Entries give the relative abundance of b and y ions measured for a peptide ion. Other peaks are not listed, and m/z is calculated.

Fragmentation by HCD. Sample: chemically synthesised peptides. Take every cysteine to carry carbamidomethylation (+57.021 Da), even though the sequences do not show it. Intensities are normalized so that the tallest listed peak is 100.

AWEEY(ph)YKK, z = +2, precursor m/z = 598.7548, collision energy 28
147.113 15 y1
258.124 69 b2
275.208 4 y2
387.166 5 b3
438.271 3 y3
470.197 4 y6++
563.236 30 y7++
681.301 20 y4
810.343 47 y5
939.386 100 y6

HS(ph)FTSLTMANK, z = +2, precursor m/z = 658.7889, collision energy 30
147.113 59 y1
261.156 100 y2
305.065 53 b2
332.193 72 y3
463.233 35 y4
553.181 17 b4
564.281 31 y5
764.397 22 y7
854.344 30 b7
865.445 29 y8
1012.513 40 y9
1056.422 23 b9
1179.512 31 y10

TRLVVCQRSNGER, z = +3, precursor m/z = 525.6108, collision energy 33
175.119 63 y1
258.156 11 b2
470.309 21 b4
475.226 5 y4
503.728 11 y8++
507.287 11 b8++
553.262 26 y9++
562.258 26 y5
569.377 32 b5
602.796 37 y10++
607.825 11 b10++
636.336 16 b11++
659.338 100 y11++
700.857 79 b12++
729.408 11 b6

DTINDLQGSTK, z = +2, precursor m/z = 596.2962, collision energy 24
147.113 3 y1
217.082 24 b2
248.160 5 y2
330.166 6 b3
335.193 4 y3
392.214 19 y4
431.717 2 y8++
444.209 4 b4
488.259 21 y9++
520.273 15 y5
538.783 2 y10++
559.236 5 b5
633.357 17 y6
672.320 3 b6
748.384 31 y7
800.378 1 b7
857.400 1 b8
862.427 100 y8
975.511 28 y9

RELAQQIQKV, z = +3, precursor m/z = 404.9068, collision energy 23
118.086 7 y1
187.624 2 y3++
235.640 11 b4++
244.166 5 y4++
246.181 34 y2
286.151 13 b2
299.669 22 b5++
363.698 13 b6++
372.224 2 y6++
374.240 26 y3
399.235 78 b3
420.240 2 b7++
470.272 100 b4
487.324 49 y4
598.331 61 b5
615.382 38 y5
726.389 48 b6
743.441 5 y6
839.473 5 b7
967.532 4 b8

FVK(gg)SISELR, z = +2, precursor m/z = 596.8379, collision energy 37
175.119 15 y1
247.144 7 b2
288.203 27 y2
417.246 6 y3
473.769 7 y7++
489.282 10 b3
504.278 24 y4
523.304 3 y8++
617.362 26 y5
704.394 100 y6
946.532 67 y7
1045.600 6 y8

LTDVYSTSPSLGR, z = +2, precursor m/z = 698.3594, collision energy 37
175.119 11 y1
215.139 16 b2
232.140 6 y2
330.166 52 b3
345.224 3 y3
429.234 4 b4
432.257 3 y4
529.309 34 y5
616.341 27 y6
717.389 32 y7
804.421 91 y8
967.484 100 y9
1066.553 16 y10
1164.578 1 b11
1181.580 24 y11
1282.627 5 y12

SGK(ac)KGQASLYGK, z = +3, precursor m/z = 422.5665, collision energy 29
145.061 23 b2
147.113 27 y1
204.134 80 y2
240.644 5 y4++
284.160 9 y5++
314.674 9 b6++
315.166 26 b3
350.193 9 b7++
367.198 100 y3
393.709 6 b8++
443.261 2 b4
476.267 28 y9++
480.282 36 y4
500.283 5 b5
561.319 31 y10++
567.314 59 y5
589.830 48 y11++
628.341 16 b6
638.351 35 y6
699.378 8 b7
766.409 4 y7
786.410 7 b8
823.431 33 y8
899.495 2 b9
951.526 12 y9

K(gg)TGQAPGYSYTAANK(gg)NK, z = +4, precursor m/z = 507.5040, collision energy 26
147.113 2 y1
261.156 8 y2
265.140 7 b4++
300.659 6 b5++
309.172 2 y4++
344.193 4 b2
344.690 6 y5++
349.185 2 b6++
377.696 2 b7++
380.209 5 y6++
401.214 2 b3
430.733 4 y7++
459.227 2 b8++
476.569 30 y12+++
500.248 3 y13+++
502.743 2 b9++
503.294 6 y3
512.265 6 y8++
529.273 50 b4
555.781 7 y9++
584.275 4 b10++
600.310 63 b5
617.337 23 y4
634.799 3 b11++
637.312 6 y10++
665.823 11 y11++
688.374 24 y5
705.836 11 b13++
714.349 100 y12++
749.868 7 y13++
754.384 6 b7
759.411 16 y6
860.458 11 y7
917.448 1 b8
1023.522 4 y8
1110.554 4 y9

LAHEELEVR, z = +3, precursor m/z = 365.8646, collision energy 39
175.119 76 y1
274.187 100 y2
322.187 31 b3
403.230 34 y3
451.230 14 b4
456.233 7 y7++
516.314 17 y4
580.273 8 b5
645.357 17 y5
774.399 33 y6

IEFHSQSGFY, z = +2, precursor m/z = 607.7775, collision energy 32
182.081 100 y1
243.134 11 b2
329.150 25 y2
390.202 1 b3
415.196 2 b7++
443.706 3 b8++
473.203 1 y4
527.261 18 b4
614.293 16 b5
688.294 1 y6
742.352 14 b6
825.353 2 y7
829.384 11 b7
886.405 47 b8
972.421 5 y8
1033.474 20 b9
1101.464 2 y9

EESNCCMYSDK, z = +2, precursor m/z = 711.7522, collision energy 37
147.113 40 y1
259.092 22 b2
262.140 53 y2
349.172 100 y3
512.235 88 y4
643.276 43 y5
803.306 42 y6
963.337 35 y7
1077.380 14 y8
1164.412 22 y9

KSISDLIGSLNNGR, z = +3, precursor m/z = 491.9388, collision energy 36
175.119 6 y1
216.134 2 b2
232.140 5 y2
287.159 2 y5++
329.218 4 b3
346.183 11 y3
416.250 3 b4
460.226 51 y4
531.277 29 b5
573.310 19 y5
644.361 52 b6
660.342 19 y6
717.364 100 y7
757.445 3 b7
814.467 3 b8
830.448 5 y8
901.499 2 b9

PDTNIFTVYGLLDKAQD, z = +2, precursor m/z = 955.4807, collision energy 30
213.087 36 b2
262.103 12 y2
314.135 45 b3
333.140 14 y3
428.178 100 b4
461.235 30 y4
541.262 82 b5
576.262 38 y5
688.330 21 b6
689.346 40 y6
802.430 17 y7
859.452 41 y8
1022.515 56 y9
1222.631 57 y11
1369.700 39 y12